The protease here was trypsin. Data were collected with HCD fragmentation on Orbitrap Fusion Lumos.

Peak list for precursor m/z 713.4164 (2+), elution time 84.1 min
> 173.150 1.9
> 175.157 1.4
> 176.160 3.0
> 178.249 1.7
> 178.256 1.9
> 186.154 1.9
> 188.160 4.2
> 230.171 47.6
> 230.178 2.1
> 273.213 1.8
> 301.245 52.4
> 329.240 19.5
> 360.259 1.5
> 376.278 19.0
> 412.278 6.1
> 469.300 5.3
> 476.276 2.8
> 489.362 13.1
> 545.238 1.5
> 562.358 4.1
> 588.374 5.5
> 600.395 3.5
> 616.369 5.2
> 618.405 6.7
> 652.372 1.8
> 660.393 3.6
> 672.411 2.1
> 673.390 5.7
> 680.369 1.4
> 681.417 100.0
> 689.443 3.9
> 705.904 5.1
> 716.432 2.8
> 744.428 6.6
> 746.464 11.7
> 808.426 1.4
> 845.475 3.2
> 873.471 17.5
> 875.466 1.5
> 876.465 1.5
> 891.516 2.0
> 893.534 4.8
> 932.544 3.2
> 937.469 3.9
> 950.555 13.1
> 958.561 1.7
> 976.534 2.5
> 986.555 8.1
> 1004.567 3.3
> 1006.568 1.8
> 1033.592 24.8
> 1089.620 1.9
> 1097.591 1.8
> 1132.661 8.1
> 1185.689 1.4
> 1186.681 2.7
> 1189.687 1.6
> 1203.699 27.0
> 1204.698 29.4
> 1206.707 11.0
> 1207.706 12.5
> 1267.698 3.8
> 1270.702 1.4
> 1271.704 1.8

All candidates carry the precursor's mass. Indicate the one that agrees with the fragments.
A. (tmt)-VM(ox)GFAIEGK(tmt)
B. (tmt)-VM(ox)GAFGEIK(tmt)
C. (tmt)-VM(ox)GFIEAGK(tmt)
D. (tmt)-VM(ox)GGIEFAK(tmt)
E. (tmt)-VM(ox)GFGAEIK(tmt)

E ((tmt)-VM(ox)GFGAEIK(tmt)). Matched b and y ions by option: 8 for A, 10 for B, 8 for C, 6 for D and 13 for E.

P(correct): 99%
Fragment annotation: 376.278 [y1 +K(tmt)], 489.362 [y2 +I], 618.405 [y3 +E], 689.443 [y4 +A], 746.464 [y5 +G], 893.534 [y6 +F], 950.555 [y7 +G], 1097.591 [y8 +M(ox)], 329.240 [b1 +(tmt)-V], 476.276 [b2 +M(ox)], 680.369 [b4 +GF], 808.426 [b6 +GA], 937.469 [b7 +E], 600.395 [y3-18], 672.411 [y4-17], 932.544 [y7-18], 1033.592 [y8-64], 412.278 [b2-64], 469.300 [b3-64], 616.369 [b4-64], 673.390 [b5-64], 744.428 [b6-64], 873.471 [b7-64], 986.555 [b8-64], 301.245 [a1], 652.372 [a4], 681.417 [prec-64^2], 230.171 [cleaved tag]